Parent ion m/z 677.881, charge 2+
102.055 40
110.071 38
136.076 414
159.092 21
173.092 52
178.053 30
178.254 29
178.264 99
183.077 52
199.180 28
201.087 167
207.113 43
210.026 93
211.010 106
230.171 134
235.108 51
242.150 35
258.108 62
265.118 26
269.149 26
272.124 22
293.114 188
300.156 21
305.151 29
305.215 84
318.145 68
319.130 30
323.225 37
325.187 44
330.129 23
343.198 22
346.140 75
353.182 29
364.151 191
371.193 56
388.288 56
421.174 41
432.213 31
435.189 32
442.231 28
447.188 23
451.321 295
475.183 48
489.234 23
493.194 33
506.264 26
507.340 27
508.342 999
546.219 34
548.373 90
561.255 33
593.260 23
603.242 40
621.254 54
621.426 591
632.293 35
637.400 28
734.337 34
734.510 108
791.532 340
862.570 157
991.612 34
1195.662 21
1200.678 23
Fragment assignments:
508.342 → y2
621.426 → y3
136.076 → Y immonium
791.532 → y5
451.321 → y1
364.151 → b3
293.114 → internal YE
201.087 → b2
862.570 → y6
734.510 → y4
305.215 → whole tag
346.140 → b3-H2O
258.108 → internal EAG
371.193 → internal EAGL
621.254 → b6
183.077 → b2-H2O
173.092 → a2
235.108 → internal AY
475.183 → b4-H2O
207.113 → internal AY-CO
421.174 → internal YEAG
102.055 → a1
603.242 → b6-H2O
242.150 → internal AGL
734.337 → b7
546.219 → b5-H2O
991.612 → y7
493.194 → b4
435.189 → internal AYEA
265.118 → internal YE-CO
593.260 → a6
Hits:
1. EAYEAGLIGK(+304.21) 99%
Elemental formula: C55[13C]7H100N12[15N]2O19 | Matched intensity: 76% | Bond coverage: 8 of 9 | Source protein: NADH dehydrogenase [ubiquinone] flavoprotein 1, mitochondrial (Ndufv1, Q91YT0) | Organism: Mus musculus | Neutral mass: 1353.747 Da | Order not fixed by the main ion series: E1-A2

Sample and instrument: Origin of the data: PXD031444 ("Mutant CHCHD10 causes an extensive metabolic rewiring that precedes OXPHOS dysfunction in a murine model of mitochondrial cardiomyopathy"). The sample was obtained from Mus musculus. Conditions of this sample: material: heart. For digestion, trypsin was used. The fragmentation method was HCD, and the measurements were made on Orbitrap Fusion Lumos.